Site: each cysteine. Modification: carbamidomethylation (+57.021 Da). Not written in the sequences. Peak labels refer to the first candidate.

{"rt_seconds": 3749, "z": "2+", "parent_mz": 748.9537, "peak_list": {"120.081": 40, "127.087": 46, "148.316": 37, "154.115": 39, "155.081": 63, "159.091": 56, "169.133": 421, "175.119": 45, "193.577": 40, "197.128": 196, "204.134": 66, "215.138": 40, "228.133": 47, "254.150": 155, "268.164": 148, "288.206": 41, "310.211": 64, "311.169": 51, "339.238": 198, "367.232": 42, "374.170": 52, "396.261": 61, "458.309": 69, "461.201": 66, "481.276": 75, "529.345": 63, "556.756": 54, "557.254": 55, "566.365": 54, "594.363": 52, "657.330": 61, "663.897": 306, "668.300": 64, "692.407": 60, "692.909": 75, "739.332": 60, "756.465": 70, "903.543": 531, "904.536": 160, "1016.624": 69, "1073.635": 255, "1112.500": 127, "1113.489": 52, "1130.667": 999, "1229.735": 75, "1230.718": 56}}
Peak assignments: 175.119: y1 +R; 288.206: y2 +L; 458.309: y4 +AV; 529.345: y5 +A; 756.465: y7 +NL; 903.543: y8 +F; 1016.624: y9 +I; 1073.635: y10 +G; 1130.667: y11 +G; 1229.735: y12 +V; 663.897: y13++ +P; 692.407: y14++ +G; 268.164: b3 +LGP; 367.232: b4 +V; 481.276: b6 +GG; 594.363: b7 +I; 339.238: a4; 566.365: a7; 127.087: internal GP-CO; 155.081: internal GP; 169.133: internal PV-CO; 197.128: internal PV; 228.133: internal NL; 254.150: internal GPV; 311.169: internal GPVG; 120.081: immonium F; 692.909: y14++ isotope
Best hit: LGPVGGIFNLAAVLR (tentative); or IGPVGGIFNLAAVLR (tentative)
The I/L forms fit the peaks equally well.
Precursor neutral mass: 1495.893 Da

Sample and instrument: Cleavage enzyme: trypsin. Which instrument? Q Exactive Plus.